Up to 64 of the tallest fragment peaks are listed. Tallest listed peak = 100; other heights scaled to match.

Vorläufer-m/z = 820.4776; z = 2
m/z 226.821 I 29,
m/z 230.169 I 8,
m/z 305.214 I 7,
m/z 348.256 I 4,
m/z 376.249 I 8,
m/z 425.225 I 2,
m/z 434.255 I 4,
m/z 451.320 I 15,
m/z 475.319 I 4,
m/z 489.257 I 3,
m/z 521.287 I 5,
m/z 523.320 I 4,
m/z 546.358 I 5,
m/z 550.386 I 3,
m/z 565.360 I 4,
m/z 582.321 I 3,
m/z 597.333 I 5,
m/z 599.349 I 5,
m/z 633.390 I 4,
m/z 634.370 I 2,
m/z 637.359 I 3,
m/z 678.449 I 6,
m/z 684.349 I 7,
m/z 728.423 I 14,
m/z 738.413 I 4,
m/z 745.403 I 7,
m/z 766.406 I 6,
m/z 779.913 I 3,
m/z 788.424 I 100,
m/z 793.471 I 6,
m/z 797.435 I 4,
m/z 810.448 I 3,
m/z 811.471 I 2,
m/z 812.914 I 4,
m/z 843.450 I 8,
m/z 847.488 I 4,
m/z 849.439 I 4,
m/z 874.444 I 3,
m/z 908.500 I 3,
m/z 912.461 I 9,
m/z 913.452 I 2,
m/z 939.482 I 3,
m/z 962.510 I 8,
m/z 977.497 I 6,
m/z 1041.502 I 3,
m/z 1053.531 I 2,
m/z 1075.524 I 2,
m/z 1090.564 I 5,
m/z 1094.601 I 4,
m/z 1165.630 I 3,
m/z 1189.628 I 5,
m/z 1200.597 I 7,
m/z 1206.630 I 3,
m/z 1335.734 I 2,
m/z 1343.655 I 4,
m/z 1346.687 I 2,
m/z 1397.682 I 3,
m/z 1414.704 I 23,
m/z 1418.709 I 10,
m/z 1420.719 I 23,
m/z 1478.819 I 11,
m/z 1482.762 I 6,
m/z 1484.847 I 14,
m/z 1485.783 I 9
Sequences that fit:
1. [TMTpro]-GIASVDDQVK[TMTpro] 0.99
Mods: a TMTpro tag on the N-terminus and a TMTpro tag on K10
Formula: C59[13C]14H124N14[15N]4O23
Calculated monoisotopic mass: 1638.9438 Da
Error: -1.9 ppm
Backbone bonds with an ion: 8 of 9
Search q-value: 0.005
Neutral mass: 1638.941 Da
Stretches of unproven order: G1-I2
Peaks accounted for: 451.320 = y1 | 550.386 = y2 | 678.449 = y3 | 793.471 = y4 | 908.500 = y5 | 1094.601 = y7 | 1165.630 = y8 | 475.319 = b2 | 546.358 = b3 | 633.390 = b4 | 847.488 = b6 | 962.510 = b7 | 1090.564 = b8 | 1189.628 = b9 | 811.471 = precursor-H2O++ | 305.214 = tag ion

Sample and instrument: Digestion enzyme: trypsin. The instrument used was Orbitrap Fusion Lumos.